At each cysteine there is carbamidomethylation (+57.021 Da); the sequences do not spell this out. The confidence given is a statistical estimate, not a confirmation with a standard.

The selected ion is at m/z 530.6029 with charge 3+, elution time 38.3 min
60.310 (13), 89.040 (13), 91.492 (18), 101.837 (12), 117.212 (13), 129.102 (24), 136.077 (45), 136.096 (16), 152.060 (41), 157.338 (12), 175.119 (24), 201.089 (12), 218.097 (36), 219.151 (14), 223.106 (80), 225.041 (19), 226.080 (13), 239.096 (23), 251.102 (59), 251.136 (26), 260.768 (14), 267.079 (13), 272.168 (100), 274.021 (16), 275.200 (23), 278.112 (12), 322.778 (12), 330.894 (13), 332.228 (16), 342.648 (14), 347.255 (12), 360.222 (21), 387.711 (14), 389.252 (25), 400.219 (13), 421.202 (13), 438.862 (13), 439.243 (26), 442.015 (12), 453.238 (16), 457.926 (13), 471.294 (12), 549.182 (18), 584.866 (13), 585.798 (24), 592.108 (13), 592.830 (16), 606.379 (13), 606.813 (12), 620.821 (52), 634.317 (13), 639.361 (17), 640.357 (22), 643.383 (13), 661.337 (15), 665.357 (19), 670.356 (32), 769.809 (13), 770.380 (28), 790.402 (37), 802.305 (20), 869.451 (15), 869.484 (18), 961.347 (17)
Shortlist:
- SYVAGDKVMSYGGKK (prob. 99%)
PTMs: none | Molecular formula: C70H112N18O22S | Precursor mass error: -3.2 ppm | Backbone bonds with an ion: 7 of 14 | Neutral mass: 1588.787 Da
Peak identities:
- y3, 332.228
- y4, 389.252
- y7, 770.380
- y8, 869.451
- y12^2+, 620.821
- y13^2+, 670.356
- b2, 251.102
- b4, 421.202
- y1-H2O, 129.102
- a2, 223.106
- int(YGG), 278.112
- int(GDKV), 400.219
- Imm-Y, 136.077

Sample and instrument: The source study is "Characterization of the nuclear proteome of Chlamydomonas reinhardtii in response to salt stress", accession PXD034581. The origin of the sample is Chlamydomonas reinhardtii. Sample conditions: strain: CC-503 cw92 mt+; material: cells; extract: nuclear proteins; medium: TAP medium; time: 24 h. Proteins were cut into peptides with trypsin. The mass spectrometer used for acquisition was maXis.